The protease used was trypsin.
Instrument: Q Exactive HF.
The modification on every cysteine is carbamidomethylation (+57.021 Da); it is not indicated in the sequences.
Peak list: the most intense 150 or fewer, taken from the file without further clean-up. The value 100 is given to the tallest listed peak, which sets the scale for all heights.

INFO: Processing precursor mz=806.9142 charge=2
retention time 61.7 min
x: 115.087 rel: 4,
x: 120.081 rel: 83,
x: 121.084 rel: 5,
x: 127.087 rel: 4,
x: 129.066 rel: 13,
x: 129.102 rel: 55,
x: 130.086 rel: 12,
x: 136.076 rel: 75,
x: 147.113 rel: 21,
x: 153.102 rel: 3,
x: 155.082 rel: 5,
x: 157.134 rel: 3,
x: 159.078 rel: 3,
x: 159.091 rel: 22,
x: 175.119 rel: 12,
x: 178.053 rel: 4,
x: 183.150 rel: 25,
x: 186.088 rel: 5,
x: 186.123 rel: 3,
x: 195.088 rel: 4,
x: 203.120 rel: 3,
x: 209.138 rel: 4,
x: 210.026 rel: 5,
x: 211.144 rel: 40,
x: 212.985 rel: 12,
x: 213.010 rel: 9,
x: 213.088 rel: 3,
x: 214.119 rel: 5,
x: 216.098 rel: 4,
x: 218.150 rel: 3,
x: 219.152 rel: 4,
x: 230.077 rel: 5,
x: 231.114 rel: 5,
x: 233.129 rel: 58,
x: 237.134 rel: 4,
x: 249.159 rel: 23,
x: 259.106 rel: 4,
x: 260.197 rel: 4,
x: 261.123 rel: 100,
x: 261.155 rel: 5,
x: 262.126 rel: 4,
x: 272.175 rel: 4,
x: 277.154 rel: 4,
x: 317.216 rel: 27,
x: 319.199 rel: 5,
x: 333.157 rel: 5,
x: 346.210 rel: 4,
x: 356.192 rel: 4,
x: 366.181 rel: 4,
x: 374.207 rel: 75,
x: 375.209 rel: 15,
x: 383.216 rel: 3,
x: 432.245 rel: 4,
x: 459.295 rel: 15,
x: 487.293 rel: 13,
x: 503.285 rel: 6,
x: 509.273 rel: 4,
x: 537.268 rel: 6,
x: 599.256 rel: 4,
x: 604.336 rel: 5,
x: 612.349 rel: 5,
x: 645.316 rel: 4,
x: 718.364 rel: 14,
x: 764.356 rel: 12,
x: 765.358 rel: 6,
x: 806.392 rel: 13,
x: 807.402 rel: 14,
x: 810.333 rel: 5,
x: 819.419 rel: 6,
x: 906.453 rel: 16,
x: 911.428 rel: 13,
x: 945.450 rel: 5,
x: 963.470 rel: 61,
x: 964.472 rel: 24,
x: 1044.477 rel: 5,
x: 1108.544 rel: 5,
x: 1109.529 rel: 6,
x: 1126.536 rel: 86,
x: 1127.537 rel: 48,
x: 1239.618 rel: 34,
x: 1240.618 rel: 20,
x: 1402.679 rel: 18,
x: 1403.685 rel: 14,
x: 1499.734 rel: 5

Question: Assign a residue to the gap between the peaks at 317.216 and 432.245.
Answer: The distance between the peaks is 115.029, which fits the residue mass of aspartate (D), 115.027.

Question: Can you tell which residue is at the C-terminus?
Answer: It is lysine (K).

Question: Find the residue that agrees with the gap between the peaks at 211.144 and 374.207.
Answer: Here the gap is 163.063, a match for tyrosine (Y) with its residue mass of 163.063.

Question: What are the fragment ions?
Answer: 147.113 -> y1 +K | 260.197 -> y2 +L | 317.216 -> y3 +G | 432.245 -> y4 +D | 503.285 -> y5 +A | 604.336 -> y6 +T | 718.364 -> y7 +N | 819.419 -> y8 +T | 906.453 -> y9 +S | 963.470 -> y10 +G | 1126.536 -> y11 +Y | 1239.618 -> y12 +I | 1402.679 -> y13 +Y | 1499.734 -> y14 +P | 211.144 -> b2 +IP | 374.207 -> b3 +Y | 487.293 -> b4 +I | 129.102 -> y1-H2O | 130.086 -> y1-NH3 | 945.450 -> y10-H2O | 356.192 -> b3-H2O | 183.150 -> a2 | 346.210 -> a3 | 459.295 -> a4 | 216.098 -> int TN | 233.129 -> int PY-CO | 249.159 -> int YI-CO | 261.123 -> int PY | 277.154 -> int YI | 537.268 -> int PYIY | 136.076 -> Y immonium | 262.126 -> int PY iso1 | 375.209 -> b3 iso1 | 964.472 -> y10 iso1 | 1127.537 -> y11 iso1 | 1240.618 -> y12 iso1 | 1403.685 -> y13 iso1

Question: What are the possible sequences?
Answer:
1) IPYIYGSTNTADGLK [0.99]